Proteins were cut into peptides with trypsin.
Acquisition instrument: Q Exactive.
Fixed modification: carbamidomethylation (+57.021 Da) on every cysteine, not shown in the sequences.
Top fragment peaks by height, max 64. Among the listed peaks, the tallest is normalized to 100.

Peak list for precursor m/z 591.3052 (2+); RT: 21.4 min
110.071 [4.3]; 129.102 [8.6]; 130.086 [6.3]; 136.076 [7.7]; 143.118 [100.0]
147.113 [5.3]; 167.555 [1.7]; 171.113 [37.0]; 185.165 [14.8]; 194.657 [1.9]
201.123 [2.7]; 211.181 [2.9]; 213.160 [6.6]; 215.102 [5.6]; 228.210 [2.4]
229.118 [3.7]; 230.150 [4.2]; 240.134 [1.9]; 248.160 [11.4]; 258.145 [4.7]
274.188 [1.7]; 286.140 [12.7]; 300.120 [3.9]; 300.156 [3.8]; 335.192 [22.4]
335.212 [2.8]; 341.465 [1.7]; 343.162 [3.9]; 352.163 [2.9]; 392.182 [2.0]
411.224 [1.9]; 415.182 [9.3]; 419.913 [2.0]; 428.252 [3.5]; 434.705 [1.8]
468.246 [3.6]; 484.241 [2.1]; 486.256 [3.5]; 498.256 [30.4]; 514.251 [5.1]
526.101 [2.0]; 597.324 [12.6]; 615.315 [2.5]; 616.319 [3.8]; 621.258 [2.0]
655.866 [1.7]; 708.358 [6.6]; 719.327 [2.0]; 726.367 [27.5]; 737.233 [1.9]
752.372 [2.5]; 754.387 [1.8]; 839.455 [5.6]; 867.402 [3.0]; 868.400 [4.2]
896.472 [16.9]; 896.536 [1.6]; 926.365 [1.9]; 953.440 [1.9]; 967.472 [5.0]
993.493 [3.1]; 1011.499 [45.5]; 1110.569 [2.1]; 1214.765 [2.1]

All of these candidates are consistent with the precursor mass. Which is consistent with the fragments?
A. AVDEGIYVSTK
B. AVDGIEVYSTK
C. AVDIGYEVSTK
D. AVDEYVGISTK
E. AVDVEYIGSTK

Answer: B

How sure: 99%
Identified fragments:
129.102,y1-H2O+
130.086,y1-NH3+
136.076,imm(Y)
143.118,a2+
147.113,y1+
171.113,b2+
201.123,internal EV-CO
215.102,internal VD
229.118,internal EV
230.150,y2-H2O+
248.160,y2+
258.145,a3+
286.140,b3+
300.156,internal GIE
335.192,y3+
343.162,b4+
392.182,internal EVY
411.224,y7-H2O++
415.182,internal DGIE
498.256,y4+
597.324,y5+
708.358,y6-H2O+
726.367,y6+
839.455,y7+
896.472,y8+
993.493,y9-H2O+
1011.499,y9+
1110.569,y10+
Another precursor seems to contribute: VLVDHFGYTK (2+), giving b2+ 213.160, y4+ 468.246, y5+ 615.315, y6+ 752.372, y7+ 867.402